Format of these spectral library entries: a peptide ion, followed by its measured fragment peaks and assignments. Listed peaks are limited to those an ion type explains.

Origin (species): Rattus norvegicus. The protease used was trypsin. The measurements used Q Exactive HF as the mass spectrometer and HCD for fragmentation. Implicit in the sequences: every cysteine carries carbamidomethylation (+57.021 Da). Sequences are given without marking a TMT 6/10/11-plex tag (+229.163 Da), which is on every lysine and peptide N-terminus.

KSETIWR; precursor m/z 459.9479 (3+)
112.087 <12> [imm. R-17], 158.093 <19> [y1-17], 159.092 <39> [imm. W], 175.119 <100> [y1], 230.171 <52> [tag ion], 344.172 <15> [y2-17], 402.254 <15> [b3^2], 452.780 <28> [b4^2],
454.278 <6> [precursor-17^3], 509.320 <32> [b5^2], 575.332 <14> [y4], 602.351 <10> [b6^2], 791.399 <8> [y6]
Confidence in the match: 95%